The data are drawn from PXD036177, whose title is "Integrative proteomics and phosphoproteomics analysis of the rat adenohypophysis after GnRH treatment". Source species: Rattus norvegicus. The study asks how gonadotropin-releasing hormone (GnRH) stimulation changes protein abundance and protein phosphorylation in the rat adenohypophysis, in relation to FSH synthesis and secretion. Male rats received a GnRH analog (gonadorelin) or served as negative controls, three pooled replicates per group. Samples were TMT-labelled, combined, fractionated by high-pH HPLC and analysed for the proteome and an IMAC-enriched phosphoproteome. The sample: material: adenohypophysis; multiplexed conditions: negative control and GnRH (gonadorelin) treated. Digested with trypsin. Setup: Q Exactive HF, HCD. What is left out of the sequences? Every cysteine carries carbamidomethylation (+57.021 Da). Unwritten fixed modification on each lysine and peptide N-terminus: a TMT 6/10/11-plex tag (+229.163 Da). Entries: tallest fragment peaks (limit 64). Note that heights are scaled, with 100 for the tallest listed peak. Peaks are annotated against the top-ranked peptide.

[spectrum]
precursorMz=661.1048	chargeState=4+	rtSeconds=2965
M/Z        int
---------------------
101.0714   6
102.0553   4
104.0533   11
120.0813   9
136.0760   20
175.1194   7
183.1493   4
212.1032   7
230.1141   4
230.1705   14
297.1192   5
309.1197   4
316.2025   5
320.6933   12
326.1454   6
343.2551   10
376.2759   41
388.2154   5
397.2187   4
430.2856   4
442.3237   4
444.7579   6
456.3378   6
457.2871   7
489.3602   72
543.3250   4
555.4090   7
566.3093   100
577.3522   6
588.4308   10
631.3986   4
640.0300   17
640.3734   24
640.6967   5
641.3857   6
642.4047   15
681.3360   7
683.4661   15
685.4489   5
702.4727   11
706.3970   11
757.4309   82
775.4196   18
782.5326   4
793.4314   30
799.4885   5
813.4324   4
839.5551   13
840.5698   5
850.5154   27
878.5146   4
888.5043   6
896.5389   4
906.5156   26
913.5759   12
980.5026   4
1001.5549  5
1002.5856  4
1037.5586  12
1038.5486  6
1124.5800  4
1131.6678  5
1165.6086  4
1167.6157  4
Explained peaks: 376.28 [y1+], 489.36 [y2+], 588.43 [y3+], 702.47 [y4+], 913.58 [y6+], 457.29 [y6++], 430.29 [b2+], 577.35 [b3+], 706.40 [b4+], 793.43 [b5+], 906.52 [b6+], 1037.56 [b7+], 1124.58 [b8+], 685.45 [y4-NH3+], 799.49 [y5-NH3+], 896.54 [y6-NH3+], 775.42 [b5-H2O+], 888.50 [b6-H2O+], 878.51 [a6+], 326.15 [int(NPN)], 101.07 [imm(Q)], 102.06 [imm(E)], 104.05 [imm(M)], 120.08 [imm(F)], 230.17 [cleaved tag]
Best candidate: SLFESIMSTQSSSNPNNVLK - secure, 99%
Chemical formula: C108[13C]8H191N27[15N]2O38S
Calculated mass: 2640.3835 Da
Intensity explained: 42%
Bonds covered: 12 of 19
Observed mass: 2640.390 Da
Order not fixed by the main ion series: S1-L2, T9-N14, P15-N16
Likely also present: VLIQVGYEPLPPTIGR, charge 3, m/z 661.06; its peaks: 175.12 [y1+], 442.32 [b2+], 543.33 [y5+], 555.41 [b3+], 683.47 [b4+], 782.53 [b5+], 839.56 [b6+], 850.52 [y8+], 1131.67 [b8+]